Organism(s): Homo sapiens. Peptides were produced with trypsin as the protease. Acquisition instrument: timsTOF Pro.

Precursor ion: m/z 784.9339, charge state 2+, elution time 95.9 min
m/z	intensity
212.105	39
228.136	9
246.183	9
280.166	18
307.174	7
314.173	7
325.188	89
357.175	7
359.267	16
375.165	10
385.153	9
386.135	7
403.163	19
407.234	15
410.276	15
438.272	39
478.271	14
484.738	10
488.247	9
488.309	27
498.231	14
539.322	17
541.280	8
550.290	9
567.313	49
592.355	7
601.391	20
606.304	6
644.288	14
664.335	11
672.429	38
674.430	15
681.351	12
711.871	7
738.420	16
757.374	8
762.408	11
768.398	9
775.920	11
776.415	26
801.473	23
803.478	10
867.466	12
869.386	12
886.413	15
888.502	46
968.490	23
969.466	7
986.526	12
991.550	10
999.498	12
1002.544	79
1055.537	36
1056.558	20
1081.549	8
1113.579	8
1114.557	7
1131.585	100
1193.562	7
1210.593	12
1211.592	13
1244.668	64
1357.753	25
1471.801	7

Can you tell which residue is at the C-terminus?
Lysine, symbol K.

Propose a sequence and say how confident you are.
PNILENSEALELVK, 0.99

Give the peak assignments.
y2 (246.183); y3 (359.267); y4 (488.309); y5 (601.391); y6 (672.429); y7 (801.473); y8 (888.502); y9 (1002.544); y10 (1131.585); y11 (1244.668); y12 (1357.753); y13 (1471.801); b2 (212.105); b3 (325.188); b4 (438.272); b5 (567.313); b6 (681.351); b7 (768.398); b10 (1081.549); b11 (1210.593); y10-18 (1113.579); y10-17 (1114.557); b3-18 (307.174); b5-17 (550.290); b6-17 (664.335); b11-17 (1193.562); a4 (410.276); a5 (539.322); precursor-18^2 (775.920); precursor-17^2 (776.415); internal NI (228.136); internal EAL (314.173); internal LEN (357.175); b11 iso1 (1211.592)